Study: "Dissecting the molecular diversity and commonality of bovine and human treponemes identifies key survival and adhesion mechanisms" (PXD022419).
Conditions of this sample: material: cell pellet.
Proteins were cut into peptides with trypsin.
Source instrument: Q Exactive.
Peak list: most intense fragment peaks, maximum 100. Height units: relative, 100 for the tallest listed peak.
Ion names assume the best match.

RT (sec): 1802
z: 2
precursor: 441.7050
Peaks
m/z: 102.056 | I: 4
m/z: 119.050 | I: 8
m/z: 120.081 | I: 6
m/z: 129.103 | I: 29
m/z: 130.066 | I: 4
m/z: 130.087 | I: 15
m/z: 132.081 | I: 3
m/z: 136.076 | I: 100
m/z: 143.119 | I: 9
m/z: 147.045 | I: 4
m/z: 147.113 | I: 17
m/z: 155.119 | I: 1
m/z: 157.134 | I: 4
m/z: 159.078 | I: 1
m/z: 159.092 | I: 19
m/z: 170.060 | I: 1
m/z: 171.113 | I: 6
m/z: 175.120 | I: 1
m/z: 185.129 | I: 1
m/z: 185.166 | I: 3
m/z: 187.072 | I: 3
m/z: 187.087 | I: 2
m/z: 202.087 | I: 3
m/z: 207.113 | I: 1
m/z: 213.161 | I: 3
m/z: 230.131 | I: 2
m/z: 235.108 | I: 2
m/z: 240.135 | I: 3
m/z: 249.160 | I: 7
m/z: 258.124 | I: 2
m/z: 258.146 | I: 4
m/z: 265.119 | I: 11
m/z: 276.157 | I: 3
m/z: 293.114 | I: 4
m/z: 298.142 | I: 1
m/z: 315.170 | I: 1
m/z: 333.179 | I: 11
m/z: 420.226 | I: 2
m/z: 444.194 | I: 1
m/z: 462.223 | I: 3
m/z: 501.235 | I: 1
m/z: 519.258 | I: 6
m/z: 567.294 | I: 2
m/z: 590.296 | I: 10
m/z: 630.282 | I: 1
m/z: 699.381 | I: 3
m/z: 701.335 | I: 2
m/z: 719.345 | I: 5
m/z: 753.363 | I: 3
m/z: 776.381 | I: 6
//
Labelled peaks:
y1 +K	147.113
y2 +E	276.157
y3 +G	333.179
y4 +W	519.258
y5 +A	590.296
y6 +E	719.345
b2 +YE	293.114
y1-H2O	129.103
y1-NH3	130.087
y2-H2O	258.146
y3-H2O	315.170
y6-H2O	701.335
a2	265.119
int GE-CO	159.078
int GE	187.072
int AW-CO	230.131
int AW	258.124
imm. E	102.056
imm. Y	136.076
imm. W	159.092
Top candidate: YEAWGEK
Probability: 0.99
Formula: C41H55N9O13
Monoisotopic mass: 881.3919 Da
Explained intensity: 72%
Bonds covered: 6 of 6
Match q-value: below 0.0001
Observed mass: 881.395 Da